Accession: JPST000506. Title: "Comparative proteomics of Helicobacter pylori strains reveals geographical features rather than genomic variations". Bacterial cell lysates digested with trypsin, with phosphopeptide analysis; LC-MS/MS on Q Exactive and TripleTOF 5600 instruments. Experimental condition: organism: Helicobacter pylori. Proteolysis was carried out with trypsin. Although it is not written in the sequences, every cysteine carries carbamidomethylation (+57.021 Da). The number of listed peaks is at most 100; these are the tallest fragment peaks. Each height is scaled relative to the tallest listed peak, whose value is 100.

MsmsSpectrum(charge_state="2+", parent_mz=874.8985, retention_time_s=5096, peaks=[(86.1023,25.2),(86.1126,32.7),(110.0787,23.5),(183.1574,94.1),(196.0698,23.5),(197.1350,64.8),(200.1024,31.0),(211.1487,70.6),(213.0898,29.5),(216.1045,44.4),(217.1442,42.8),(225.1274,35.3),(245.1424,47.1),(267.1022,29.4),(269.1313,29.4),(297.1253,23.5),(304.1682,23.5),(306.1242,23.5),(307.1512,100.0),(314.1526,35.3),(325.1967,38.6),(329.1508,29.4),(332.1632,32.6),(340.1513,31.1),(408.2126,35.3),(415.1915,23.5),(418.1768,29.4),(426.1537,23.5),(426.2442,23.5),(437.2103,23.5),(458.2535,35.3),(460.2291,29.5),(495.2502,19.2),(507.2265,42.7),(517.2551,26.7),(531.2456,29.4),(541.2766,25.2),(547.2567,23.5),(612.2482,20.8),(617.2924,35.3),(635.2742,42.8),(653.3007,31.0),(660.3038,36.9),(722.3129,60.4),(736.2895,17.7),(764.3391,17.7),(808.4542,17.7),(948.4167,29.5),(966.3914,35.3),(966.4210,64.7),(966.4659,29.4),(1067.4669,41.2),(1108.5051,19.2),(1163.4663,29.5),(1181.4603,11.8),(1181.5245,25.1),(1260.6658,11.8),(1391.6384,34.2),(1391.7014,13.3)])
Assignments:
b2-H2O: 225.1274
y2: 307.1512
internal PFS-H2O: 314.1526
internal PFS: 332.1632
b3-H2O: 340.1513
y3-H2O: 418.1768
b4-H2O: 437.2103
y4: 507.2265
internal PFSQA: 531.2456
y5-H2O: 617.2924
y5: 635.2742
internal PFSQAE: 660.3038
y6: 722.3129
y8-H2O: 948.4167
y8: 966.4210
y9: 1067.4669
y10-H2O: 1163.4663
y10: 1181.5245
y12: 1391.6384
Candidate sequences:
#1 ELDPLNTPFSQAECK	99%
Elemental formula: C75H117N19O27S
Mass error: -15.0 ppm
Explained intensity: 38%
Bonds covered: 8 of 14
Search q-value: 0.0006
Neutral mass: 1747.782 Da
Order not shown by the fragments: E1-D3, P4-L5, P8-F9, A12-E13, C14-K15